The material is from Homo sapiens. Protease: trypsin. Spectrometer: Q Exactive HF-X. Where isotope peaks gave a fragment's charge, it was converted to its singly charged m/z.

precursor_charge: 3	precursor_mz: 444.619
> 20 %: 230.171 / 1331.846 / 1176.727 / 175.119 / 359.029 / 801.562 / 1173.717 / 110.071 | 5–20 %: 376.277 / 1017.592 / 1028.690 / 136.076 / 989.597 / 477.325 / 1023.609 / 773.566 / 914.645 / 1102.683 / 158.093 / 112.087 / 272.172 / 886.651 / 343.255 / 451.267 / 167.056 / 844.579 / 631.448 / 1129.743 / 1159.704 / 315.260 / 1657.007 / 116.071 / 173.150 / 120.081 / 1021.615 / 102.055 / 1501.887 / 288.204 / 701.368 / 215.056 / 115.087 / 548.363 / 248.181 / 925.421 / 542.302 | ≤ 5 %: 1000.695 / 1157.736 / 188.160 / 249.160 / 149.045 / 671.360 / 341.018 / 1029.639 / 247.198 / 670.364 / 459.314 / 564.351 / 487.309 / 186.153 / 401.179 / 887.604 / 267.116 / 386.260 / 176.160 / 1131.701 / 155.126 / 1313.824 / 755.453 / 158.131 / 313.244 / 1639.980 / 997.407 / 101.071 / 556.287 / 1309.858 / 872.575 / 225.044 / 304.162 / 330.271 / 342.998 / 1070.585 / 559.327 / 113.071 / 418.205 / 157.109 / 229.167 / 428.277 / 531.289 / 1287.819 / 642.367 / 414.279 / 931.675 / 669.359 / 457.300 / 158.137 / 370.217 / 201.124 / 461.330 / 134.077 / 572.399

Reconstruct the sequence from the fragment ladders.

Precursor record: m/z 444.619 | charge 3+ | neutral mass 1330.835 Da.

y series, read from the C-terminus, beginning at water plus a proton (19.018):
y1 175.119: +156.101 = R
y2 304.162: +129.043 = E
y3 418.205: +114.043 = N
y4 531.289: +113.084 = L/I
y6 989.597: +458.308 = perhaps K(+229.16) + T (order unknown)
Going from the last y ion to the whole peptide (MH+): 342.25 = L/I with the terminal +229.16

Starting from a proton (1.007), the b series reads from the N-terminus:
b1 343.255: +342.248 = L/I with the terminal +229.16
b3 801.562: +458.307 = perhaps K(+229.16) + T (order unknown)
b4 914.645: +113.083 = L/I
b5 1028.690: +114.045 = N
b6 1157.736: +129.046 = E
Last b -> MH+ - H2O (whole peptide): 156.10 = R

Combined: [TMT6plex]-L<gap 458.307>LNER. These steps give only the mass of each gap. I and L are not distinguished.

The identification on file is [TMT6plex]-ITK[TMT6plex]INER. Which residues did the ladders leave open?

458.307 = TK[TMT6plex] (calculated 458.306)
Its calculated mass is 1330.834 Da, and the precursor gives 1330.835.

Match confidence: 0.95
Assigned peaks: 230.171 -> intact tag; 1331.846 -> p; 175.119 -> y1; 801.562 -> b3; 1028.690 -> b5; 989.597 -> y6; 773.566 -> a3; 914.645 -> b4; 158.093 -> y1-NH3; 112.087 -> Imm-R-NH3; 886.651 -> a4; 343.255 -> b1; 1129.743 -> a6; 315.260 -> a1; 102.055 -> Imm-E; 1000.695 -> a5; 1157.736 -> b6; 401.179 -> y3-NH3; 304.162 -> y2; 418.205 -> y3; 157.109 -> y1-H2O; 531.289 -> y4; 572.399 -> internal TK[TMT6plex]I